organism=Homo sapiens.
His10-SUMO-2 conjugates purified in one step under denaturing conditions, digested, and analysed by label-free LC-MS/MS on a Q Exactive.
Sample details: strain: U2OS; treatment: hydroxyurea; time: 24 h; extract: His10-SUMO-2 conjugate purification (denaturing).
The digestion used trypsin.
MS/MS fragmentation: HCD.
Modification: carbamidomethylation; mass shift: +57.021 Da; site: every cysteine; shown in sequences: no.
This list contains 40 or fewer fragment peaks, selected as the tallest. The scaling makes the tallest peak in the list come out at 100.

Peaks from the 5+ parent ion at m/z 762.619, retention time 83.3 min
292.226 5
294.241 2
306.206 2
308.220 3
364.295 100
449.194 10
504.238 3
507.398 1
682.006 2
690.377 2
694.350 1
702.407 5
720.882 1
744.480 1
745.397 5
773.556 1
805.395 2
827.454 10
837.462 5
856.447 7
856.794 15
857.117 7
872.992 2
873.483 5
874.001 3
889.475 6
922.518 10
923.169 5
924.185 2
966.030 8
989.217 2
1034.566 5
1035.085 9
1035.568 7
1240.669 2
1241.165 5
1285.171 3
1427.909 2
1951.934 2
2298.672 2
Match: TATSLAEGLSLVVSPDSIHSVAPENEGRLVHIIGALR
Certainty: 90%
Elemental formula: C166H278N48O54
Matched intensity: 23%
Bonds covered: 9 of 36
Protein: Transmembrane protein 43 (TMEM43, Q9BTV4)
Location: 60-96
Taxon: Homo sapiens
Precursor neutral mass: 3808.059 Da
Peak assignments: 827.454 -> y23³⁺, 837.462 -> y15²⁺, 856.447 -> y24³⁺, 872.992 -> y16²⁺, 889.475 -> y25³⁺, 922.518 -> y17²⁺, 966.030 -> y18²⁺, 989.217 -> y28³⁺, 1034.566 -> y19²⁺, 1240.669 -> y23²⁺, 1241.165 -> y23²⁺+i